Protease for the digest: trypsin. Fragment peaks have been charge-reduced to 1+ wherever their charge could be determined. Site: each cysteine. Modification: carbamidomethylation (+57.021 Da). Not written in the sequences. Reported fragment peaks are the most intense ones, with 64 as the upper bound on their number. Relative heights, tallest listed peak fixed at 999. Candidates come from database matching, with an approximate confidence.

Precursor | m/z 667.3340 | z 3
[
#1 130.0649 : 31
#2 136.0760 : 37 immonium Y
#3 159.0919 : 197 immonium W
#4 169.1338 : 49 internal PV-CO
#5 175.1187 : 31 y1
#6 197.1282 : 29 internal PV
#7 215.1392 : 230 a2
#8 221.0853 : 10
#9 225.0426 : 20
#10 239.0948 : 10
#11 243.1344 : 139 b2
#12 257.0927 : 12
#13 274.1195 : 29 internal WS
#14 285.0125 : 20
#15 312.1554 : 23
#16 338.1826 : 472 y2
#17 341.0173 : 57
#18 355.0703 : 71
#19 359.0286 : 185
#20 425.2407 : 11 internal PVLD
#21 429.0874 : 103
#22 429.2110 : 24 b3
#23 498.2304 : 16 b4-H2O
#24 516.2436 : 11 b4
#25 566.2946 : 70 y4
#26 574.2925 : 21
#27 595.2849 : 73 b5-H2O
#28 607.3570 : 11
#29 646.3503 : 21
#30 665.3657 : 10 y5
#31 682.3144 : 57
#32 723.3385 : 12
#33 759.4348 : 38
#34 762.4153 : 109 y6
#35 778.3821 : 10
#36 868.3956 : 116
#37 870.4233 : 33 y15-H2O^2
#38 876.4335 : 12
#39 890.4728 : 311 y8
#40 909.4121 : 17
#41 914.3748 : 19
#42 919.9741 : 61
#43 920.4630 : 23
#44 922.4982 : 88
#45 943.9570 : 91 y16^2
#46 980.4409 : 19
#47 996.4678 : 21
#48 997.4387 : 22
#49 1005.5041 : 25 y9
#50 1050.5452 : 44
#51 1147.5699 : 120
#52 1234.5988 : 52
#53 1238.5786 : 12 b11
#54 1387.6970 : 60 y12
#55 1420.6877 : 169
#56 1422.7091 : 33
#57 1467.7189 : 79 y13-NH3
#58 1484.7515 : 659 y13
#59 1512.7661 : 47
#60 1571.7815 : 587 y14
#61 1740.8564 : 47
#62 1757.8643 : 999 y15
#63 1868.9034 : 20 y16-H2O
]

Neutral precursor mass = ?
Subtract 1.00728 from the m/z and multiply the result by 3: 1998.980 Da.

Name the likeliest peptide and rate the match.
{"LEWSPPREN(+0.98)GAPVLDYR": "98%"}